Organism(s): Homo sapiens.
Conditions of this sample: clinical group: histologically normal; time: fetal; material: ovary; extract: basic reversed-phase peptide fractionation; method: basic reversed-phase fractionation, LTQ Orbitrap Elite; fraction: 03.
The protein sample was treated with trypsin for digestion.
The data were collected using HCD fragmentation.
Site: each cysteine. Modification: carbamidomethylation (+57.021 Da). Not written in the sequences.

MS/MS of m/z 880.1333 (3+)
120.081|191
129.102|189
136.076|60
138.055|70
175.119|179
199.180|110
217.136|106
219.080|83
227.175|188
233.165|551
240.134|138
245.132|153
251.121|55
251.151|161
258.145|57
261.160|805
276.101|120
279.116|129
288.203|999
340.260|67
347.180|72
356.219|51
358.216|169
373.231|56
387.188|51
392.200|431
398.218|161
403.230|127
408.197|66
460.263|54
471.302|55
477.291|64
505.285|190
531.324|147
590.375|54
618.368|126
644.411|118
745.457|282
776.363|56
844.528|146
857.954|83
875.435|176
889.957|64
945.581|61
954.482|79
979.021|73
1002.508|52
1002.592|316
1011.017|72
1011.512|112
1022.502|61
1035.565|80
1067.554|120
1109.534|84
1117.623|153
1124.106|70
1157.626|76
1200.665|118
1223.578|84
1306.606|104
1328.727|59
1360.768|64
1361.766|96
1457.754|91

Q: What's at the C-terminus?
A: R = arginine.

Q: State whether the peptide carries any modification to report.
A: Yes. The peptide carries the following: oxidation on M12.

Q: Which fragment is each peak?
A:
175.119 y1
288.203 y2
403.230 y3
531.324 y4
644.411 y5
745.457 y6
373.231 y6^2
844.528 y7
945.581 y8
1002.592 y9
889.957 y15^2
954.482 y16^2
1011.017 y17^2
1067.554 y18^2
1124.106 y19^2
261.160 b2
392.200 b3
505.285 b4
618.368 b5
1117.623 b9
1200.665 y11-CH4SO
1457.754 y13-CH4SO
857.954 y15-CH4SO^2
979.021 y17-CH4SO^2
1002.508 y17-NH3^2
233.165 a2
477.291 a4
590.375 a5
199.180 internal-LL-CO
217.136 internal-ML-CO
227.175 internal-LL
240.134 internal-EK-H2O
245.132 internal-ML
251.121 internal-FM-CO
258.145 internal-EK
276.101 internal-QM(+15.99)
279.116 internal-FM
340.260 internal-LLL
356.219 internal-LLE
358.216 internal-MLL
387.188 internal-EKE
471.302 internal-MLLL
120.081 imm F
1011.512 y17^2+i

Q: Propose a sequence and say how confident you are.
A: LFMLLLEKEEQM(+15.99)DGTVTLKDLR
Probability correct: 99%
Other candidates: none

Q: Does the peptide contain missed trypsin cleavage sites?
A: Cleavage did not occur after K8 and K19; the total is 2.

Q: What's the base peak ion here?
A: The signal at m/z 288.203 is annotated y2: the last 2 residues (LR), charge 1+.